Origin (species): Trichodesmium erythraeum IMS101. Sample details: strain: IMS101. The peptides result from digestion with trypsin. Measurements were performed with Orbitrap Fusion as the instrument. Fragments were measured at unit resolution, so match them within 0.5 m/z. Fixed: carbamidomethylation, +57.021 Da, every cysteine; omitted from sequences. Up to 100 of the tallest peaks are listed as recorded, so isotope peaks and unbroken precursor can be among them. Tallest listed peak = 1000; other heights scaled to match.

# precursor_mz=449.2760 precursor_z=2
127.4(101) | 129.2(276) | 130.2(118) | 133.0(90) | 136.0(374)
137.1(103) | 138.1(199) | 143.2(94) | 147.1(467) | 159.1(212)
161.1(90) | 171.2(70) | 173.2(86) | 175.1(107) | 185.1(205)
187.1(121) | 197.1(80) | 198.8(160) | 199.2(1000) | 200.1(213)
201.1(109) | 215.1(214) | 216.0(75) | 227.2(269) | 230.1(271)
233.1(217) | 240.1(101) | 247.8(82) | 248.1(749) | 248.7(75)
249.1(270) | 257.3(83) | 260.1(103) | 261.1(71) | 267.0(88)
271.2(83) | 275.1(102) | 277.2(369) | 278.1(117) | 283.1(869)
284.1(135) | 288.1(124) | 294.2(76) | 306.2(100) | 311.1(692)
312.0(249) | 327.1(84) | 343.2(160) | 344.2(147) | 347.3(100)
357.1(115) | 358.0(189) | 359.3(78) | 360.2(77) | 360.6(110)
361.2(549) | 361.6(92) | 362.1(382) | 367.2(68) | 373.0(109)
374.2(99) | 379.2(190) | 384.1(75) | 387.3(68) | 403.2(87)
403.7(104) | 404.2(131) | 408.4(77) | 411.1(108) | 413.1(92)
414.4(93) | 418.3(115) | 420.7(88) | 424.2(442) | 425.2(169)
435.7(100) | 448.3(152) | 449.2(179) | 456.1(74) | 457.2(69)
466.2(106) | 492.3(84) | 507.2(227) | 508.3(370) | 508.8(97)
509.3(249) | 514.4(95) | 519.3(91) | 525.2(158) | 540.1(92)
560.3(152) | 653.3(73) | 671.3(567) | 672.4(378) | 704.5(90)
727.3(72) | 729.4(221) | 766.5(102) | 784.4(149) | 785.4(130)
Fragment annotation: 136.0 -> immonium Y, 147.1 -> y1+, 199.2 -> a2+, 227.2 -> b2+, 230.1 -> y2-H2O+, 248.1 -> y2+, 361.2 -> y3+, 508.3 -> y4+, 519.3 -> b4-H2O+, 653.3 -> y5-H2O+, 671.3 -> y5+, 766.5 -> y6-H2O+, 784.4 -> y6+
Top hit: IIYFLTK
Conf.: very strong, 99%
Molecular formula: C46H72N8O10; Monoisotopic mass: 896.5371 Da; Mass error: +0.3 ppm; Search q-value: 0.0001; From protein: Nephrocystin 3-like N-terminal domain-containing protein (Tery_3205, Q10ZJ9); Location: 512-518; Protein's organism: Trichodesmium erythraeum; Order not fixed by the main ion series: none